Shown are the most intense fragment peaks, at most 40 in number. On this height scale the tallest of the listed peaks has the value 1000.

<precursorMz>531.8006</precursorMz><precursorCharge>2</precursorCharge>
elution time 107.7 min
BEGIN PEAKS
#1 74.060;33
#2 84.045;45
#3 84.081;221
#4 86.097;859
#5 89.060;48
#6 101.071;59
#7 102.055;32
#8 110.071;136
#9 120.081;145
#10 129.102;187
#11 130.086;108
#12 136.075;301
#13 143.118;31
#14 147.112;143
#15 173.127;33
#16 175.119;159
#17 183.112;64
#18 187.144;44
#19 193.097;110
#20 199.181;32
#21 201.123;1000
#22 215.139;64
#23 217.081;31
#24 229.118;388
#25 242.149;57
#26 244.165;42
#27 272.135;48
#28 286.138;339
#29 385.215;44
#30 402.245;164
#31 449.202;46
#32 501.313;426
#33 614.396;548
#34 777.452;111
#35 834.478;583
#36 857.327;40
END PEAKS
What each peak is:
175.119: y1
402.245: y3
501.313: y4
614.396: y5
777.452: y6
834.478: y7
229.118: b2
286.138: b3
449.202: b4
272.135: y2-NH3
385.215: y3-NH3
201.123: a2
86.097: immonium L/I
136.075: immonium Y
Matches:
- DLGYIVLNR [99%]
PTMs: none | Elemental formula: C48H79N13O14 | Calculated mass: 1061.5869 Da | Precursor mass error: -0.3 ppm | Share of listed intensity explained: 75% | Bond coverage: 6 of 8 | Source protein: Probable phospholipid-transporting ATPase DNF3 (DNF3, Q12674) | Location: 774-782 | Organism: Saccharomyces cerevisiae | Neutral mass: 1061.587 Da

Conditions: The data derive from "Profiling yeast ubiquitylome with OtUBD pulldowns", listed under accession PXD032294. The sample was taken from Saccharomyces cerevisiae. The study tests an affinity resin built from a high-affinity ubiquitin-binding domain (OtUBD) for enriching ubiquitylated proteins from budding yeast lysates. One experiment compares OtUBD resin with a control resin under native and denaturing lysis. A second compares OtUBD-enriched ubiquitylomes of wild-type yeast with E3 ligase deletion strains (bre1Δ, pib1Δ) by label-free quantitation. The sample: material: whole cell lysate, affinity pulldown eluate; medium: YPD; time: mid-exponential phase. For digestion, trypsin was used. Measured on Q Exactive.